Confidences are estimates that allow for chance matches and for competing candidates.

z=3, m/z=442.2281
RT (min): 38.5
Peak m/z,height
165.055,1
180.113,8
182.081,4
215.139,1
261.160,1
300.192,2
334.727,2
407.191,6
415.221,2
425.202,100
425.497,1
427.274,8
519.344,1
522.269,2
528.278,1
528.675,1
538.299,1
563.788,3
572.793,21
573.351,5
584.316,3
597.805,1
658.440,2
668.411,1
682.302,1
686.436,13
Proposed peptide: RELEEMRVTY-(amid)
P(correct): 0.90
Modifications: amidation on the C-terminus | Chemical formula: C56H93N17O18S | Bonds covered: 3 of 9 | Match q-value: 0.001 | Source protein: A-kinase anchor protein 9 (AKAP9, Q99996) | Position in protein: 176-185 | Species: Homo sapiens | Residues the ladder does not order: R1-E4, E5-V8
Matched peaks:
522.269: b8 2+
528.278: b4
563.788: b9-H2O 2+
572.793: b9 2+

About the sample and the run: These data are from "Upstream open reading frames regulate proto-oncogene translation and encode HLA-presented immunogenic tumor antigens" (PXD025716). The sample was sourced from Homo sapiens. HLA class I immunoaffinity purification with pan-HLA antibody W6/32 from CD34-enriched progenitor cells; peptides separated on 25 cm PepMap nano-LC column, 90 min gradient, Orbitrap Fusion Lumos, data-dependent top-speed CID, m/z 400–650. The sample: material: CD34-enriched hematopoietic progenitor cells from mobilized blood; clinical group: benign (no hematological malignancy); extract: HLA class I peptides (W6/32 immunoaffinity); method: nano-LC-MS/MS, Orbitrap Fusion Lumos, CID, positive. Prep note: protease digestion skipped. Fragmentation type: CID.